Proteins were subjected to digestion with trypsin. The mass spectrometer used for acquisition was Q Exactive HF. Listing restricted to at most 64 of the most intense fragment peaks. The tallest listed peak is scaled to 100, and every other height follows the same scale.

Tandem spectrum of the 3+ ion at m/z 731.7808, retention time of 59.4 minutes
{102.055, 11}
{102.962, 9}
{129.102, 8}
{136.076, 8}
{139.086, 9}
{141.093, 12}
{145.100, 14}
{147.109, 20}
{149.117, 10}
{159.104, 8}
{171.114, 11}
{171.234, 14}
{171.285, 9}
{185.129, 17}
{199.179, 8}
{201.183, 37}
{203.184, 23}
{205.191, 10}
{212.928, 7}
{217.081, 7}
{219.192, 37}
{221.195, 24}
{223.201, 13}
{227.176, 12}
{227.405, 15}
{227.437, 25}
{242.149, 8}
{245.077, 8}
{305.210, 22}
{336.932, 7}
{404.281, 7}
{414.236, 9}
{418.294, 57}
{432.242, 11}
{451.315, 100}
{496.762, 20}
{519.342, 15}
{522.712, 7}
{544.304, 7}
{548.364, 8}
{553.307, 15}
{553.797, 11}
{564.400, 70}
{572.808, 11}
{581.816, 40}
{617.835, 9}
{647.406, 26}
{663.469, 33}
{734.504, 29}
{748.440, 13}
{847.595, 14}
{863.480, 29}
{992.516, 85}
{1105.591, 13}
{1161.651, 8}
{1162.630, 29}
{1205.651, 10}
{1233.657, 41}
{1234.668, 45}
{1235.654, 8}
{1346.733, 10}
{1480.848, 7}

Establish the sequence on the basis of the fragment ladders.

Converting the precursor at m/z 731.7808 (3+) to neutral mass gives 2192.321 Da.

y series, read from the C-terminus, beginning at water plus a proton (19.018):
y1 451.315: +432.297 = K(+304.21)
y2 564.400: +113.085 = L/I
y3 663.469: +99.069 = V
y4 734.504: +71.035 = A
y5 847.595: +113.091 = L/I
What remains between the final y ion and the whole peptide (MH+)? 1345.73 = residues left unassigned

The b series is read from the N-terminus and starts from a proton (1.007):
b1 418.294: +417.287 = L/I with the terminal +304.21
b2 519.342: +101.048 = T
b3 647.406: +128.064 = Q
b4 748.440: +101.034 = T
b5 863.480: +115.040 = D
b6 992.516: +129.036 = E
b7 1105.591: +113.075 = L/I
b8 1162.630: +57.039 = G
b9 1233.657: +71.027 = A
b10 1346.733: +113.076 = L/I

(+304.21)-LTQTDELGALLAVLK(+304.21), calculated mass 2192.324 Da, is the peptide that was matched. Caveat: nothing in these steps tells L from I.

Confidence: 0.99
Peak identities:
  102.055 immonium E
  185.129 int AL
  199.179 int LL-28
  217.081 int TD
  227.176 int LL
  242.149 int LGA
  245.077 int DE
  305.210 tag ion
  418.294 b1
  451.315 y1
  519.342 b2
  564.400 y2
  647.406 b3
  663.469 y3
  734.504 y4
  748.440 b4
  847.595 y5
  863.480 b5
  992.516 b6
  1105.591 b7
  1162.630 b8
  1233.657 b9
  1234.668 b9+i
  1346.733 b10